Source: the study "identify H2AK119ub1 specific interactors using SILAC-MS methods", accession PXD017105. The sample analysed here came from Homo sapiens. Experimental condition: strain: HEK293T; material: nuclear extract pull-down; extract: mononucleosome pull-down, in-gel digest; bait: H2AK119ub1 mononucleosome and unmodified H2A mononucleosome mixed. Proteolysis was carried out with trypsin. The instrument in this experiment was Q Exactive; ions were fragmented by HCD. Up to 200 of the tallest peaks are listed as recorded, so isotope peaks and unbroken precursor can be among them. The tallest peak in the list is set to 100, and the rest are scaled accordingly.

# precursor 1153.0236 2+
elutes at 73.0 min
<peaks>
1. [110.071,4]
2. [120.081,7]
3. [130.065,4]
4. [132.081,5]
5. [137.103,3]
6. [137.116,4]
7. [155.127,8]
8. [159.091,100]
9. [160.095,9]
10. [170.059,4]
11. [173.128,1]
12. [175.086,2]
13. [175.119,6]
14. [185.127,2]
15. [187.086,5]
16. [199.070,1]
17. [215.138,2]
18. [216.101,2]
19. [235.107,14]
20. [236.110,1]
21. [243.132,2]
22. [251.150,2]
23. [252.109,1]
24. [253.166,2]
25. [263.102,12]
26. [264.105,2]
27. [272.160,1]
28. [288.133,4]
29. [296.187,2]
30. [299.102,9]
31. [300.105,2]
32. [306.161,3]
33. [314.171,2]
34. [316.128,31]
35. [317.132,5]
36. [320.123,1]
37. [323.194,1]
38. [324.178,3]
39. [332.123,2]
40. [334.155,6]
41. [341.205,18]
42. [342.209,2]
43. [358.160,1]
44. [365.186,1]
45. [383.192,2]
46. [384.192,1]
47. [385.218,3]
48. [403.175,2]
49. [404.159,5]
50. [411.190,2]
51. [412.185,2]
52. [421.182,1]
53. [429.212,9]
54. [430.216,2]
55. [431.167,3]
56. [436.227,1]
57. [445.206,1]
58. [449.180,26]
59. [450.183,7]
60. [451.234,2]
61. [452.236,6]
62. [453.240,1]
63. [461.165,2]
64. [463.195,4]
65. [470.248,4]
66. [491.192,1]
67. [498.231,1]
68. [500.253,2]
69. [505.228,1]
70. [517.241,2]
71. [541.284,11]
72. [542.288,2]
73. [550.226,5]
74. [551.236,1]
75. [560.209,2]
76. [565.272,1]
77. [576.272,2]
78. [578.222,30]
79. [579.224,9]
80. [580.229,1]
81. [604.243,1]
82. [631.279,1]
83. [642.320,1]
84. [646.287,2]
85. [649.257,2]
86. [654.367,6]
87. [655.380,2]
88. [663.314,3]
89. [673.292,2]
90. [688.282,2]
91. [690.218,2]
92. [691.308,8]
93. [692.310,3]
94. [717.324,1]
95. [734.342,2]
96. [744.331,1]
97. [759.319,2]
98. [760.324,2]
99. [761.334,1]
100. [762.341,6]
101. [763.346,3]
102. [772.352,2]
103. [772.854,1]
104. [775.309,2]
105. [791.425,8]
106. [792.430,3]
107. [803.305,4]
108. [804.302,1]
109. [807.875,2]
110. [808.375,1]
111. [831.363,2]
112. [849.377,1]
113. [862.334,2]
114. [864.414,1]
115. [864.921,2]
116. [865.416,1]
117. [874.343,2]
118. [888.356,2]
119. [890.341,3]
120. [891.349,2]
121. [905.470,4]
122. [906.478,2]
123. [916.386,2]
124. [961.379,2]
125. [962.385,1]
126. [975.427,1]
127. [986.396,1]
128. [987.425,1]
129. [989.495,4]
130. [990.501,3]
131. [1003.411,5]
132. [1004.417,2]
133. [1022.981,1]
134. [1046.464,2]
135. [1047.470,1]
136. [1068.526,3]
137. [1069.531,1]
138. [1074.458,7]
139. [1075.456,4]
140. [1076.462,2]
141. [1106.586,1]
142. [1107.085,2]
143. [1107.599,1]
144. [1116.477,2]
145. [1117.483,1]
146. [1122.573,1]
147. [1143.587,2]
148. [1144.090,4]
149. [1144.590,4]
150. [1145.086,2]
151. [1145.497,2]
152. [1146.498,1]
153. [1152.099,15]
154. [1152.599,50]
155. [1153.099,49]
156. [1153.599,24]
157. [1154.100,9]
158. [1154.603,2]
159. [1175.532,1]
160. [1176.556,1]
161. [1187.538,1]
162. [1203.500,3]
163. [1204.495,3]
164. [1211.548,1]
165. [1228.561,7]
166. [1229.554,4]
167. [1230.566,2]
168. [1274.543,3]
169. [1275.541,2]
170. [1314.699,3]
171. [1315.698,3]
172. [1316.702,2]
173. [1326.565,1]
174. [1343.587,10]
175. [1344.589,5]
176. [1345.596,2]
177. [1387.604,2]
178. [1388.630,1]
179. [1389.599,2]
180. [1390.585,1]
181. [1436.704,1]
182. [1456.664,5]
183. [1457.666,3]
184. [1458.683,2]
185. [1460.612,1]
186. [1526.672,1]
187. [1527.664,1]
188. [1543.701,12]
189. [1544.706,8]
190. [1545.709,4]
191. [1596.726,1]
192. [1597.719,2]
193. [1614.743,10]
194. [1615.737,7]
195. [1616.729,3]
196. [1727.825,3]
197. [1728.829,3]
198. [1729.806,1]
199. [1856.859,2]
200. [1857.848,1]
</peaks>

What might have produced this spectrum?
DFWELASLDC(cam)YNHLAEWK(+8), secure

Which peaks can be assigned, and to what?
159.091 imm W, 316.128 WE internal, 578.222 b4, 449.180 b3, 341.205 y2, 235.107 a2, 1543.701 y12, 263.102 b2, 541.284 y4, 1343.587 y10, 1614.743 y13, 579.224 b4 isotope, 160.095 imm W isotope, 429.212 WEL internal, 691.308 b5, 1544.706 y12 isotope, 155.127 y1, 791.425 y6, 1228.561 y9, 1615.737 y13 isotope, 450.183 b3 isotope, 120.081 imm F, 654.367 y5, 452.236 y3-H2O, 762.341 b6, 334.155 FW internal, 1344.589 y10 isotope, 1456.664 y11, 317.132 WE internal isotope, 550.226 a4, 288.133 WE-CO internal, 470.248 y3, 905.470 y7, 1545.709 y12 2nd isotope, 1229.554 y9 isotope, 137.116 y1-H2O, 463.195 FWE internal, 110.071 imm H, 431.167 b3-H2O, 1457.666 y11 isotope, 692.310 b5 isotope, 1068.526 y8, 1616.729 y13 2nd isotope, 324.178 y2-NH3, 1728.829 y14 isotope, 1727.825 y14, 306.161 FW-CO internal, 763.346 b6 isotope, 663.314 a5, 792.430 y6 isotope, 1345.596 y10 2nd isotope, 560.209 b4-H2O, 430.216 WEL internal isotope, 772.352 y12++, 342.209 y2 isotope, 542.288 y4 isotope, 243.132 EL internal, 1230.566 y9 2nd isotope, 314.171 ELA internal, 215.138 EL-CO internal, 807.875 y13++, 1597.719 y13-NH3, 864.921 y14++ isotope, 264.105 b2 isotope, 251.150 HL internal, 831.363 b7-H2O, 906.478 y7 isotope, 185.127 LA internal, 673.292 b5-H2O, 1856.859 y15, 236.110 a2 isotope, 252.109 NH internal, 1326.565 y10-NH3, 849.377 b7, 323.194 y2-H2O, 1069.531 y8 isotope, 744.331 b6-H2O, 1526.672 y12-NH3, 808.375 y13++ isotope, 864.414 y14++, 421.182 a3, 1527.664 y12-NH3 isotope, 865.416 y14++ 2nd isotope, 453.240 y3-H2O isotope, 1857.848 y15 isotope, 272.160 LAS internal, 580.229 b4 2nd isotope, 436.227 NHLA internal, 772.854 y12++ isotope, 1596.726 y13-H2O

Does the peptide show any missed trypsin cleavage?
The peptide contains none.

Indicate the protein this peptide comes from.
DNA-dependent protein kinase catalytic subunit (PRKDC, P78527), residues 2992 to 3009.

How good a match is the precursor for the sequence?
The mass error is -3.2 ppm, as the calculated m/z is 1153.0273.